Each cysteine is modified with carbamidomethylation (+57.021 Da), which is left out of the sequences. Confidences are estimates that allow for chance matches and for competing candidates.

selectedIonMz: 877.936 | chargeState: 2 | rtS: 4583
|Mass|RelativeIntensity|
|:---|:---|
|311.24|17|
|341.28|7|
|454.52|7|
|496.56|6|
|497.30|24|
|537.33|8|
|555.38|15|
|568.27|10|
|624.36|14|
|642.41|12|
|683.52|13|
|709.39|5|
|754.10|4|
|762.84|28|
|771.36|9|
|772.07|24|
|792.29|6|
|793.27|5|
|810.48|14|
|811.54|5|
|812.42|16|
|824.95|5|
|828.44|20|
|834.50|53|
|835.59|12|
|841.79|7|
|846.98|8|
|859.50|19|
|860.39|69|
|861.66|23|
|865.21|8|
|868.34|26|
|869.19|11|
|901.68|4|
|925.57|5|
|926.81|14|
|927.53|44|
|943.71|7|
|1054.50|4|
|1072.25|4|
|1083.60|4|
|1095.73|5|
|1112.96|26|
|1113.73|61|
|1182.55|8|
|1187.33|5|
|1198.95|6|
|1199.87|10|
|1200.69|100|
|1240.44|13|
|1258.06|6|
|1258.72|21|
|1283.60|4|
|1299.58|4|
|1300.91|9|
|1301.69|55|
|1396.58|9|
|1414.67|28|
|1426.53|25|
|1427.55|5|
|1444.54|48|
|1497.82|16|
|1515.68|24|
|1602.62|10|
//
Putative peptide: VLQLTSWDEDAWASK(+6) [confident]
Matched intensity: 62%; Bonds covered: 13 of 14; Protein match: Vinculin (Vcl, Q64727); Taxon: Mus musculus; Measured neutral mass: 1753.857 Da; Stretches of unproven order: V1-L2
Peak labels: 311.24 = y3, 341.28 = b3, 454.52 = b4, 497.30 = y4, 537.33 = b5-H2O, 555.38 = b5, 568.27 = y5, 624.36 = b6-H2O, 642.41 = b6, 683.52 = y6, 762.84 = y13-H2O^2, 772.07 = y13^2, 810.48 = b7-H2O, 812.42 = y7, 828.44 = b7, 925.57 = b8-H2O, 927.53 = y8, 943.71 = b8, 1054.50 = b9-H2O, 1113.73 = y9, 1182.55 = y10-H2O, 1200.69 = y10, 1258.72 = b11, 1283.60 = y11-H2O, 1301.69 = y11, 1396.58 = y12-H2O, 1414.67 = y12, 1444.54 = b12, 1497.82 = b13-H2O, 1515.68 = b13, 1602.62 = b14

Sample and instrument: Organism: Mus musculus. The sample: strain: TtT/GF; material: cultured cells; silac mix: vehicle (light) and TGFβ (heavy); fraction: fraction 2. The proteins had been digested by trypsin. The instrument used was LTQ Orbitrap. Fragment m/z values are accurate only to about 0.5.